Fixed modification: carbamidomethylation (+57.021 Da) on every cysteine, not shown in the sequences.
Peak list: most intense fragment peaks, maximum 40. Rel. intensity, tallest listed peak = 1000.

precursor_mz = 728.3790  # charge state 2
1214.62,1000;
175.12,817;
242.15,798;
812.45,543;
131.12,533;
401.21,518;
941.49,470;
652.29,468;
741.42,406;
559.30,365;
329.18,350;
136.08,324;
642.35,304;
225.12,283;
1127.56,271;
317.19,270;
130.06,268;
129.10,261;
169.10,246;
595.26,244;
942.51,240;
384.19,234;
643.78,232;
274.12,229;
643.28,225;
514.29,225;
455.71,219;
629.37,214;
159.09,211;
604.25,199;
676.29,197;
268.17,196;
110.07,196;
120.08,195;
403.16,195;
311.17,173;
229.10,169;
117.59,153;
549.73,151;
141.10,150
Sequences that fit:
1. LQSWEAVQIPER - 0.99
Mods: none | Elemental formula: C65H102N18O20 | Calculated mass: 1454.7518 Da | Precursor mass error: -5.7 ppm | Matched intensity: 53% | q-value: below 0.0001 | Species: Nitrospira moscoviensis | Precursor neutral mass: 1454.743 Da | Residues the ladder does not order: L1-Q2, P10-E11
Assignments:
1214.62	y10
175.12	y1
242.15	b2
812.45	y7
401.21	y3
941.49	y8
741.42	y6
329.18	b3
642.35	y5
225.12	b2-17
384.19	y3-17
274.12	int. SW
514.29	y4
159.09	immonium W
403.16	int. SWE
311.17	b3-18

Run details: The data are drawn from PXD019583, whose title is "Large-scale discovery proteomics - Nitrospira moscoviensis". The sample material stems from Nitrospira moscoviensis. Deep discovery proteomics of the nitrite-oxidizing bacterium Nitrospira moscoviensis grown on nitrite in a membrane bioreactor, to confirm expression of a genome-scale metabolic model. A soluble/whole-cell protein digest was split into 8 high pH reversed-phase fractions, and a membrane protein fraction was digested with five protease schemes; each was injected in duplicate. Experimental condition: run type: fraction series; strain: M-1; genome: NZ_CP011801.1; material: cells; medium: NOB mineral salts medium with nitrite; setting: membrane bioreactor, steady state; extract: soluble protein fraction, high pH reversed-phase fractionated; fraction: high pH fraction 8. The digesting enzyme was trypsin. Instrument used: Q Exactive.